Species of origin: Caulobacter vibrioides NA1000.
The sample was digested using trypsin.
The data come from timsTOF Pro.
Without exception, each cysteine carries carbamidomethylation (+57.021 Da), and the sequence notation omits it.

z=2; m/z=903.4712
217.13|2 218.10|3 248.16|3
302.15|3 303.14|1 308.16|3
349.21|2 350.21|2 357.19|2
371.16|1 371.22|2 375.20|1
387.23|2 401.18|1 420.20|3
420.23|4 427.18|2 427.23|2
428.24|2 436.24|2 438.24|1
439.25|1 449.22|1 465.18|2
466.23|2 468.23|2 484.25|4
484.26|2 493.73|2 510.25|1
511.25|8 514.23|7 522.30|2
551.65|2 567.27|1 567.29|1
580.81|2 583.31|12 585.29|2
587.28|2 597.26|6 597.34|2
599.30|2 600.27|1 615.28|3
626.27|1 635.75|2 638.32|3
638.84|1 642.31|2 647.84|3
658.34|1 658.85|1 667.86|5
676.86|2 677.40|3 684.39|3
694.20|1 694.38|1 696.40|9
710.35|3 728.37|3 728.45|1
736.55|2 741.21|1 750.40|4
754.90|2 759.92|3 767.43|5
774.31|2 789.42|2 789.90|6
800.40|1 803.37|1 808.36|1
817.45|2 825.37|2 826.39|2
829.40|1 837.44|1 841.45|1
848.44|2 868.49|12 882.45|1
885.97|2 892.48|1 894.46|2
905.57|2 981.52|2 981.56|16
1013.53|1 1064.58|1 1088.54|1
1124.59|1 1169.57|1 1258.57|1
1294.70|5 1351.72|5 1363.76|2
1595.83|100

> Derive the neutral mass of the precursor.
1804.928 Da. Working: subtract the proton mass 1.00728 from the m/z, then multiply by 2.

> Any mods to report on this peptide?
Modified: yes (cyclisation to pyroglutamate on the N-terminus).

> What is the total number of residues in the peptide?
Its length is 17 residues.

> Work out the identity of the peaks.
| m/z | ion |
|---|---|
| 248.16 | y2 +TK |
| 349.21 | y3 +T |
| 436.24 | y4 +S |
| 583.31 | y5 +F |
| 696.40 | y6 +L |
| 767.43 | y7 +A |
| 868.49 | y8 +T |
| 981.56 | y9 +L |
| 1294.70 | y12 +PDT |
| 647.84 | y12(2+) |
| 1351.72 | y13 +G |
| 1595.83 | y15 +PF |
| 308.16 | b3 +[Gln->pyro-Glu]-QVP |
| 825.37 | b8 |
| 750.40 | y7-NH3 |
| 1064.58 | y10-H2O |
| 638.84 | y12-H2O(2+) |
| 667.86 | y13-NH3(2+) |
| 789.42 | y15-H2O(2+) |
| 789.90 | y15-NH3(2+) |
| 808.36 | b8-NH3 |
| 894.46 | p-H2O(2+) |
| 302.15 | int. PFG |
| 371.16 | int. GPDT |
| 387.23 | int. TLTA |
| 514.23 | int. PFGPD |
| 599.30 | int. PDTLTA |
| 615.28 | int. PFGPDT |

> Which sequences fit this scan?
[Gln->pyro-Glu]-QVPFGPDTLTALFSTTK (prob. 0.99)

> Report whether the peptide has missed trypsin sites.
No missed sites.

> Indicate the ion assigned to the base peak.
That's y15 at m/z 1595.83, in other words the last 15 residues (PFGPDTLTALFSTTK), charge 1+.

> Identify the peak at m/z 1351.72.
The peak at m/z 1351.72 comes from y13, that is, the last 13 residues (GPDTLTALFSTTK), charge 1+.